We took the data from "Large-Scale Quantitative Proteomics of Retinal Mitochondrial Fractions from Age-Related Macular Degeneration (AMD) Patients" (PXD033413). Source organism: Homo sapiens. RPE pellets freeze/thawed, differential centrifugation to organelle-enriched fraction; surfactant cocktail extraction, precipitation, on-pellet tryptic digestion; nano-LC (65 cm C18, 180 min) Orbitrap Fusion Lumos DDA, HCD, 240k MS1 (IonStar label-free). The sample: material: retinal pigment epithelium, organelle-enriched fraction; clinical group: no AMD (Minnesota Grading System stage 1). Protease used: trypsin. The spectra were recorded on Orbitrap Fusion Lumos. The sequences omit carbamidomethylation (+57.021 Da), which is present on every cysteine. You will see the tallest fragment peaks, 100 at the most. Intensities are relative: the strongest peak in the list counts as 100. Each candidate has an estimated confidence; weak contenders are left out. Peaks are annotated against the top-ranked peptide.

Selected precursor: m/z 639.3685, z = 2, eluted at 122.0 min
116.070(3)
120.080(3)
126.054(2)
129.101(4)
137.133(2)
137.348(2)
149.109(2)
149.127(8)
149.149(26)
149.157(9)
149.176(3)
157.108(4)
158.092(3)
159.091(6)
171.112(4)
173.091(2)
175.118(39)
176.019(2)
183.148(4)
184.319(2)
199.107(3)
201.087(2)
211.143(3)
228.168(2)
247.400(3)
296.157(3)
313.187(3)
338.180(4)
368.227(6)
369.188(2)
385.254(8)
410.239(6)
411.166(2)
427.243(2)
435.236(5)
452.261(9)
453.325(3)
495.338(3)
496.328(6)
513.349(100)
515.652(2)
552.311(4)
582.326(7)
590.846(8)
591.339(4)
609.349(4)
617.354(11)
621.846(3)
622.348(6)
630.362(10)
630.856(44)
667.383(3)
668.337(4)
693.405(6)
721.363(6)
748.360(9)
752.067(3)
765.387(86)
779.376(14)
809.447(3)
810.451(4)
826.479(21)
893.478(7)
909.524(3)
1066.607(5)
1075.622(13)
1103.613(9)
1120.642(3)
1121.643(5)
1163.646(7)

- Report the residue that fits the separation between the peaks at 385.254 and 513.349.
  A difference of 128.095 is observed; it matches lysine (K), residue mass 128.095.

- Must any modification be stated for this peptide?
  None.

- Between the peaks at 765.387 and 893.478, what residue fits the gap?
  The peaks are 128.091 apart, matching lysine (K) with residue mass 128.095.

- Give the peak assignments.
  * 175.118 = y1 +R
* 385.254 = y3 +PL
* 513.349 = y4 +K
* 826.479 = y7 +PTD
* 590.846 = y10 2+ +PTR
* 296.157 = b3 +PPT
* 452.261 = b4 +R
* 765.387 = b7 +PTD
* 893.478 = b8 +K
* 1103.613 = b10 +PL
* 552.311 = b10 2+
* 157.108 = y1-H2O
* 158.092 = y1-NH3
* 368.227 = y3-NH3
* 495.338 = y4-H2O
* 496.328 = y4-NH3
* 809.447 = y7-NH3
* 1066.607 = y9-NH3
* 1163.646 = y10-NH3
* 582.326 = y10-NH3 2+
* 435.236 = b4-NH3
* 748.360 = b7-NH3
* 1075.622 = a10
* 630.362 = prec-H2O 2+
* 630.856 = prec-NH3 2+
* 171.112 = internal PT-CO
* 183.148 = internal PL-CO
* 199.107 = internal PT
* 211.143 = internal PL
* 668.337 = internal PTRPTD

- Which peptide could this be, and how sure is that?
  PPTRPTDKPLR
Conf.: 99%
Not ruled out: none

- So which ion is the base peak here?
  m/z 513.349 is y4: the last 4 residues (KPLR), charge 1+.